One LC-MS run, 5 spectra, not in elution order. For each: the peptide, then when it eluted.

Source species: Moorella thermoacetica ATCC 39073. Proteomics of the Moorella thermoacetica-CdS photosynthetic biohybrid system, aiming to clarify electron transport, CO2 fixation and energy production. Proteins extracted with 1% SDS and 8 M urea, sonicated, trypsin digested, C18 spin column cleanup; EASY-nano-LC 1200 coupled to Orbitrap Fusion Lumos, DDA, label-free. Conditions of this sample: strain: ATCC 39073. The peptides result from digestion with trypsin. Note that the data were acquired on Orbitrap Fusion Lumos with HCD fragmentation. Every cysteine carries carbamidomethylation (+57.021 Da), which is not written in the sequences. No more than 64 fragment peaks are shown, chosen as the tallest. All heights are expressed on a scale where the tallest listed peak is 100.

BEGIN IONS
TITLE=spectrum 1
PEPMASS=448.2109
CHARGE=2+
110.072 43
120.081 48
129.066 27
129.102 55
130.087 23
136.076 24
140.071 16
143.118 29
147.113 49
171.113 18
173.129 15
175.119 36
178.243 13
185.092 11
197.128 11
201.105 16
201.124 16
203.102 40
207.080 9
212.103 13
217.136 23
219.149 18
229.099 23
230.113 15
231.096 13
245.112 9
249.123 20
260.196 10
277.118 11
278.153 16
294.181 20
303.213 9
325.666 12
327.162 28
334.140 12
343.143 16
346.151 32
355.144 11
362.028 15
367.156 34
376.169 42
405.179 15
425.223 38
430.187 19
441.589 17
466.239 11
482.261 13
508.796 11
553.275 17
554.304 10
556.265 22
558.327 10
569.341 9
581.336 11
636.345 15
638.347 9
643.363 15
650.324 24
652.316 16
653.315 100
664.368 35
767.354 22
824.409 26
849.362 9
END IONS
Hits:
1. GANPMFMK, 99%
Peak annotations: 653.315 [y5]; 129.102 [y1-H2O]; 147.113 [y1]; 120.081 [imm. F]; 376.169 [int(PMF)]; 425.223 [y3]; 327.162 [y5(2+)]; 129.066 [b2]; 130.087 [y1-NH3]; 556.265 [y4]; 767.354 [y6]; 343.143 [int(NPM)]; 278.153 [y2]
Elution time: 34.8 minutes

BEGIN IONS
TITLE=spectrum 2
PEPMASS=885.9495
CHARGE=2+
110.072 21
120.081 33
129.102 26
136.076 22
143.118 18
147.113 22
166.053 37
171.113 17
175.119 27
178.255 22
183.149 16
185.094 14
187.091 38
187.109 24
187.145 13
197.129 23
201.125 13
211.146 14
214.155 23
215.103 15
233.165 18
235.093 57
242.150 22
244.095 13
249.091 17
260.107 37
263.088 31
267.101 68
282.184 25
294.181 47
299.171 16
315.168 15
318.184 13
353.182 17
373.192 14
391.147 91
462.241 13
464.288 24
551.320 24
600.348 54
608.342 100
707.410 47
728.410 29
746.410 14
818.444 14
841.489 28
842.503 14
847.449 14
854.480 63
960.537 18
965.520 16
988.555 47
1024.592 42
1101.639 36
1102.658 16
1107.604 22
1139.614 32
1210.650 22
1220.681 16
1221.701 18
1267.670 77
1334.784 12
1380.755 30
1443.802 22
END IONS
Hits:
1. MMQLGADGIFVGSGIFK, 99%
Peak annotations: 608.342 [y6]; 391.147 [b3]; 1267.670 [y13]; 854.480 [y8]; 235.093 [a2]; 294.181 [y2]; 707.410 [y7]; 1024.592 [y10]; 260.107 [int(MQ)]; 120.081 [imm. F]; 1139.614 [y11]; 263.088 [b2]; 1380.755 [y14]; 129.102 [y1-H2O]; 464.288 [y4]; 551.320 [y5]; 214.155 [int(QL-CO)]; 147.113 [y1]; 1210.650 [y12]; 242.150 [int(QL)]; 143.118 [int(LG-CO)]; 171.113 [int(LG)]; 299.171 [int(QLG)]; 315.168 [int(GSGI)]; 373.192 [int(MQL)]; 318.184 [int(GIF)]; 244.095 [int(GAD)]
Elution time: 105.1 minutes

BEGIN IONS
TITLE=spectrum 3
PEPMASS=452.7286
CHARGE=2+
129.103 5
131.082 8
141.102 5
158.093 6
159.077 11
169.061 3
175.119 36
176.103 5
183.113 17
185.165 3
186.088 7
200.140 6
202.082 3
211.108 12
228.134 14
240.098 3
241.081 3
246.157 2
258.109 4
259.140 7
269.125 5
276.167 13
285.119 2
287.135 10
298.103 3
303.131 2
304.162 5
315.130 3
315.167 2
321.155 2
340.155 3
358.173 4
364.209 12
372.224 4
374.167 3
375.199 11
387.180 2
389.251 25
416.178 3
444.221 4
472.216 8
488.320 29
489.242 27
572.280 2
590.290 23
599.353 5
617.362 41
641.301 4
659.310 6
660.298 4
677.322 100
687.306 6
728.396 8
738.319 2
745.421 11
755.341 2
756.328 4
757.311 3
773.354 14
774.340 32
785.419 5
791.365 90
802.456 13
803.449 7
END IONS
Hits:
1. INSTNAER, 99%
Peak annotations: 677.322 [y6]; 791.365 [y7]; 175.119 [y1]; 774.340 [y7-NH3]; 489.242 [y4]; 590.290 [y5]; 228.134 [b2]; 773.354 [y7-H2O]; 211.108 [b2-NH3]; 375.199 [y3]; 287.135 [y2-NH3]; 472.216 [y4-NH3]; 186.088 [int(NA)]; 659.310 [y6-H2O]; 158.093 [y1-NH3]; 200.140 [a2]; 304.162 [y2]; 660.298 [y6-NH3]; 358.173 [y3-NH3]; 315.130 [int(NAE)]; 202.082 [int(NS)]; 374.167 [int(STNA)]; 416.178 [int(TNAE)]; 387.180 [y7-H2O(2+)]; 285.119 [int(NST-H2O)]; 303.131 [int(NST)]; 572.280 [y5-H2O]; 315.167 [b3]
Elution time: 16.7 minutes

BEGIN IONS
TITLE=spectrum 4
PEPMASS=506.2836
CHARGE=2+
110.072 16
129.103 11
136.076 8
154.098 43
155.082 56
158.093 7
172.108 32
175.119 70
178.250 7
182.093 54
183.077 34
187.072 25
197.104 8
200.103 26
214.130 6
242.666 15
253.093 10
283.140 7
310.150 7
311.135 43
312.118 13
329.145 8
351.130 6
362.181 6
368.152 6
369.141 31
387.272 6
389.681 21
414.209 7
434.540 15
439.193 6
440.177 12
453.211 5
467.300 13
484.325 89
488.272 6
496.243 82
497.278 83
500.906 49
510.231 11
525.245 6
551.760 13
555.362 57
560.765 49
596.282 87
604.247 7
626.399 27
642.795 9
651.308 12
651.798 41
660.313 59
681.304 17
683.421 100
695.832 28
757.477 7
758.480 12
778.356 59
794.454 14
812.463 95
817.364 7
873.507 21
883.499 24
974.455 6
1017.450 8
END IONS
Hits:
1. QAEGAAPIVR, 99%
Peak annotations: 683.421 [y7]; 812.463 [y8]; 484.325 [y4]; 497.278 [p-H2O(2+)]; 175.119 [y1]; 555.362 [y5]; 182.093 [b2-H2O]; 311.135 [b3-H2O]; 183.077 [b2-NH3]; 172.108 [a2]; 369.141 [b4-NH3]; 626.399 [y6]; 200.103 [b2]; 187.072 [int(EG)]; 883.499 [y9]; 794.454 [y8-H2O]; 312.118 [b3-NH3]; 467.300 [y4-NH3]; 440.177 [b5-NH3]; 510.231 [b6-H2O]; 329.145 [b3]; 158.093 [y1-NH3]; 439.193 [b5-H2O]; 387.272 [y3]
Elution time: 17.6 minutes

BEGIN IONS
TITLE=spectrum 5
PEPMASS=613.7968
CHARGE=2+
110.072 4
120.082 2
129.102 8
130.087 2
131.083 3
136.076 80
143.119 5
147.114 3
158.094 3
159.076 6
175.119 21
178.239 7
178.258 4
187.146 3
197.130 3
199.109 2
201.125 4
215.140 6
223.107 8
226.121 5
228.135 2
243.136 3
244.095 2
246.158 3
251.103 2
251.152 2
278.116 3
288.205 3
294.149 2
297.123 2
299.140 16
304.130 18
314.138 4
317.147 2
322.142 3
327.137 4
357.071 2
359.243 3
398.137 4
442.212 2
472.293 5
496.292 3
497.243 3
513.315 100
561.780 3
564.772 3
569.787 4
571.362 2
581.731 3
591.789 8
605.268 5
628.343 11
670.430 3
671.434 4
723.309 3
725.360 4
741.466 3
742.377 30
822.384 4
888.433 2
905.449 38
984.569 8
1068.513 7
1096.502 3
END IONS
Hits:
1. ASYYNDPQLR, 99%
Peak annotations: 513.315 [y4]; 136.076 [imm. Y]; 905.449 [y7]; 742.377 [y6]; 175.119 [y1]; 304.130 [b3-H2O]; 299.140 [int(YY-CO)]; 628.343 [y5]; 223.107 [int(SY-CO)]; 1068.513 [y8]; 159.076 [b2]; 226.121 [int(PQ)]; 725.360 [y6-NH3]; 327.137 [int(YY)]; 131.083 [a2]; 288.205 [y2]; 496.292 [y4-NH3]; 322.142 [b3]; 158.094 [y1-NH3]; 278.116 [int(YN)]; 251.103 [int(SY)]; 294.149 [a3]
Elution time: 35.8 minutes